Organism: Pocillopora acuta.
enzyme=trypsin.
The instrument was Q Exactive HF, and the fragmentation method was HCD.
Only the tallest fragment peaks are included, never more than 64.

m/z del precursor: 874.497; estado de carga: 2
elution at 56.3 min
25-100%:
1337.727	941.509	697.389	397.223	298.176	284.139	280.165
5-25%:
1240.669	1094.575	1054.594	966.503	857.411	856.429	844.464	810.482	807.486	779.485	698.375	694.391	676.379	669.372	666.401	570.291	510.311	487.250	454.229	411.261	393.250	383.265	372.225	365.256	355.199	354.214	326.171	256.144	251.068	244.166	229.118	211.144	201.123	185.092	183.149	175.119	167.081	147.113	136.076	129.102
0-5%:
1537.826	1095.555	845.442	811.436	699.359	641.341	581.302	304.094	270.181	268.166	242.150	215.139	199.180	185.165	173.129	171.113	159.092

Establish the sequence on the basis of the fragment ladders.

With m/z 874.497 and charge 2+, the precursor has a neutral mass of 1746.979 Da.

y ladder (C-terminus first), start = water + proton (19.018):
y1 147.113: +128.095 = K
y2 244.166: +97.053 = P
y3 372.225: +128.059 = Q
y4 487.250: +115.025 = D
y6 697.389: +210.139 = perhaps L/I + P (order unknown)
y7 844.464: +147.075 = F
y8 941.509: +97.045 = P
y9 1054.594: +113.085 = L/I
y10 1240.669: +186.075 = W
y11 1337.727: +97.058 = P
y13 1537.826: +200.099 = perhaps A + E, or L/I + S, or T + V (order unknown)
Step from the last y ion to MH+: 210.16 = unidentified residues

The b series is read from the N-terminus and starts from a proton (1.007):
b2 211.144: +210.137 = perhaps L/I + P (order unknown)
b3 298.176: +87.032 = S
b4 411.261: +113.085 = L/I
b6 694.391: +283.130 = perhaps P + W (order unknown)
b7 807.486: +113.095 = L/I

These singly charged ions give only part of the sequence: <gap 210.137>SLPWLPF<gap 210.139>DQPK. L stands for leucine or isoleucine, which have the same mass.

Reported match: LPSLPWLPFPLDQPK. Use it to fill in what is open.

210.137: LP, 210.137 by calculation
210.139: PL, 210.137 by calculation
The peptide's calculated mass is 1746.971 Da.

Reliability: 90%
Marked peaks:
y1-H2O	129.10
y1	147.11
immonium W	159.09
int(PS-H2O)	167.08
int(SL-CO)	173.13
a2	183.15
int(PS)	185.09
int(SL)	201.12
b2	211.14
int(LD)	229.12
y2	244.17
int(PW-CO)	256.14
a3	270.18
b3-H2O	280.17
int(PW)	284.14
b3	298.18
int(PLD)	326.17
y3-H2O	354.21
y3-NH3	355.20
y3	372.23
a4	383.27
b4-H2O	393.25
int(LPW)	397.22
b4	411.26
int(PLDQ)	454.23
y4	487.25
int(LPWL)	510.31
int(PFPLD)	570.29
int(PWLPF)	641.34
a6	666.40
y11++	669.37
b6-H2O	676.38
b6	694.39
y6	697.39
a7	779.49
b7	807.49
y7	844.46
y8	941.51
y9	1054.59
y10	1240.67
y11	1337.73
y13	1537.83